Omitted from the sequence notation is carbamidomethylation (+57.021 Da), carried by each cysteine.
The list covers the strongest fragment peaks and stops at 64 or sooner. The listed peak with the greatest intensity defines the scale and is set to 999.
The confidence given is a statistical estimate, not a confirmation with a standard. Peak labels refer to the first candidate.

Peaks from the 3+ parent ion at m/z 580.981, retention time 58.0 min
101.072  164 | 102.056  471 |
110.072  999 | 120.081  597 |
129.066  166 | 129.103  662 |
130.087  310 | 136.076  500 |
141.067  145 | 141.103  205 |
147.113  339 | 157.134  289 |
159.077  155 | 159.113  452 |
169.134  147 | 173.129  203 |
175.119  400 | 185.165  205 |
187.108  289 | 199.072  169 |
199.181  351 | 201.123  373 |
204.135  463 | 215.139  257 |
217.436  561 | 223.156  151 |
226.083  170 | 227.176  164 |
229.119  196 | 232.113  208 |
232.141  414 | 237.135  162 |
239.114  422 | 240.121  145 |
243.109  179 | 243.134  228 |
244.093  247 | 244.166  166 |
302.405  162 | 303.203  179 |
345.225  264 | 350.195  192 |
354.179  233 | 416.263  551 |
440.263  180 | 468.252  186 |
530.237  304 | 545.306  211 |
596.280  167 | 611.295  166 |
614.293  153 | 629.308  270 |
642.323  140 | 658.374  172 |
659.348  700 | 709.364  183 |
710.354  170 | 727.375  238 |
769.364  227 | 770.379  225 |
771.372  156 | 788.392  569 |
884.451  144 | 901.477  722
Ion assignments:
ion	m/z
y8	901.477
y6	659.348
y7	788.392
y4	416.263
a1	102.056
y2	232.141
y1	175.119
y3	345.225
b5	727.375
b2-H2O	354.179
y7-H2O	770.379
y5	545.306
b5-H2O	709.364
b5-NH3	710.354
b4-H2O	596.280
Q immonium	101.072
y7-NH3	771.372
b4	614.293
y8-NH3	884.451
y6-NH3	642.323
ID: EK[+114.0429]NQLILENEALGR, probability 0.99
Modifications: a diglycine remnant of ubiquitin on K2
Theoretical neutral mass: 1739.9166 Da
Explained intensity: 34%
Bond coverage: 10 of 13
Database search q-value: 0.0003
Protein match: Golgin-45 (BLZF1, Q9H2G9)
Species: Homo sapiens
Precursor neutral mass: 1739.921 Da
Order not shown by the fragments: E1-Q4

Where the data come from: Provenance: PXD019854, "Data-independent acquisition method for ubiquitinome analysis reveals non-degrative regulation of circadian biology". In terms of species, the sample is from Homo sapiens. The study develops a data-independent acquisition workflow for antibody-enriched diGly (ubiquitin remnant) peptides and applies it to TNF signaling and the circadian ubiquitinome in human cell lines. Experimental condition: strain: U2OS; material: cells; treatment: MG132 (proteasome inhibitor); dose: 10 µM; time: 4 h; medium: DMEM with 10% fetal bovine serum; extract: diGly (K-ε-GG) antibody enrichment; fraction: pool P2. The protein sample was treated with trypsin for digestion. Acquisition: HCD on Q Exactive.